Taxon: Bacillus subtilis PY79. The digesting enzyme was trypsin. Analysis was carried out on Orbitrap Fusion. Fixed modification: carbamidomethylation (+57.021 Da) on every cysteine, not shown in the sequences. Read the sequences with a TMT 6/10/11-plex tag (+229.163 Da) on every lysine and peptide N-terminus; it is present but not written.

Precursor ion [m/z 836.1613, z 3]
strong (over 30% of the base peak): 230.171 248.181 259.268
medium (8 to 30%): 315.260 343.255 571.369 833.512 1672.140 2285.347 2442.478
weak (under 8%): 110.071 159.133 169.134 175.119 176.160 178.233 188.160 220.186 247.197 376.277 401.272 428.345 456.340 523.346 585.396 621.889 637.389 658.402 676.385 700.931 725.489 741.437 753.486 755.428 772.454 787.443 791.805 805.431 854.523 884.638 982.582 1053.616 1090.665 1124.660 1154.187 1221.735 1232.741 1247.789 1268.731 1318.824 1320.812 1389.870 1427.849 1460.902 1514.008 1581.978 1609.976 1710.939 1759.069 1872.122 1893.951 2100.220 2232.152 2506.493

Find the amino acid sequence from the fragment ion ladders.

Since the precursor at m/z 836.1613 has charge 3+, its neutral mass is 2505.462 Da.

The y series goes from the C-terminus, and its starting value is water plus a proton (19.018):
y1 376.277: +357.259 = K(+229.16)
y2 523.346: +147.069 = F
y3 637.389: +114.043 = N
y5 833.512: +196.123 = a mass that would fit P + V
y7 1247.789: +414.277 = a mass that would fit G + K(+229.16)
y8 1318.824: +71.035 = A
y9 1389.870: +71.046 = A
y10 1460.902: +71.032 = A
Step from the last y ion to MH+: 1045.57 = an unresolved gap

b ladder, starting at 1.007 for a proton, read from the N-terminus:
b1 343.255: +342.248 = L/I with the terminal +229.16
b2 456.340: +113.085 = L/I
b3 571.369: +115.029 = maybe D
b4 658.402: +87.033 = S
b5 805.431: +147.029 = M(+15.99)

The complement of y 1460.902 lies 241.14 from b 805.431: a mass that would fit L/I + Q

That gives LL{115.029}SM[Oxidation]{241.14}AAA{414.277}{196.123}NFK; these steps do not settle the rest. L = Leu or Ile.

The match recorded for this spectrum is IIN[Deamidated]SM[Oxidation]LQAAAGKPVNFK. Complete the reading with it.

115.029 Da is N[Deamidated], whose residues add up to 115.027.
241.14 Da is LQ, whose residues add up to 241.143.
414.277 Da is GK[TMT6plex], whose residues add up to 414.279.
196.123 Da is PV, whose residues add up to 196.121.
Total: 2505.460 Da calculated, 2505.462 Da from the precursor.

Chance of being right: 99%
Annotated peaks: 230.171 = cleaved tag, 315.260 = a_1, 343.255 = b_1, 376.277 = y_1, 428.345 = a_2, 456.340 = b_2, 523.346 = y_2, 571.369 = b_3, 637.389 = y_3, 658.402 = b_4, 741.437 = b_5-CH4SO, 805.431 = b_5, 833.512 = y_5, 854.523 = b_6-CH4SO, 982.582 = b_7-CH4SO, 1053.616 = b_8-CH4SO, 1124.660 = b_9-CH4SO, 1247.789 = y_7, 1318.824 = y_8, 1389.870 = y_9, 1460.902 = y_10, 1609.976 = b_12-CH4SO, 1872.122 = y_14-CH4SO, 2100.220 = y_16-CH4SO